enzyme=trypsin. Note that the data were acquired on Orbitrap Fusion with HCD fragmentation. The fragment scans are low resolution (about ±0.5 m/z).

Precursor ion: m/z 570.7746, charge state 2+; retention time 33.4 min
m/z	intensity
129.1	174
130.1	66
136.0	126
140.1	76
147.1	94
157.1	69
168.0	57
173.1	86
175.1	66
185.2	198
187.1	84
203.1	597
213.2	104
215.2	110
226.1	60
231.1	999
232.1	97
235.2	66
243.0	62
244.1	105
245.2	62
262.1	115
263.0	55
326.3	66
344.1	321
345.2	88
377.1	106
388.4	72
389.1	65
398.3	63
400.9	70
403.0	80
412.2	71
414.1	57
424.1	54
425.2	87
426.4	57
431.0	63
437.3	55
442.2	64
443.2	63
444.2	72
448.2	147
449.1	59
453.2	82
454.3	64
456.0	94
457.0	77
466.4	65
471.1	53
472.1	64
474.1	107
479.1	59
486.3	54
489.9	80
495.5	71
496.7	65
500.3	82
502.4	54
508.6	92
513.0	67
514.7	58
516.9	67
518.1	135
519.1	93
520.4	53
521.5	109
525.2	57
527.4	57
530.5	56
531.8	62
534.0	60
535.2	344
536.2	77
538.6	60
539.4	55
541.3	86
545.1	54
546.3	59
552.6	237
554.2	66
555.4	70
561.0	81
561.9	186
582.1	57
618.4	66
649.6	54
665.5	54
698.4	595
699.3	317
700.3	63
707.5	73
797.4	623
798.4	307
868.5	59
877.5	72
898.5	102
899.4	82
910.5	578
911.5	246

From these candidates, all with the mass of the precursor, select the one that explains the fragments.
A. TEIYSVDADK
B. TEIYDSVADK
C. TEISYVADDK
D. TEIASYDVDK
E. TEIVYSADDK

TEIVYSADDK, choice E.

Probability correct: 0.99
Fragment matches:
129.1	y1-H2O
136.0	Imm-Y
147.1	y1
203.1	a2
213.2	b2-H2O
231.1	b2
244.1	y2-H2O
262.1	y2
344.1	b3
377.1	y3
425.2	b4-H2O
448.2	y4
449.1	y4 13C
456.0	y8++
535.2	y5
536.2	y5 13C
561.9	p-H2O++
698.4	y6
699.3	y6 13C
797.4	y7
798.4	y7 13C
910.5	y8
911.5	y8 13C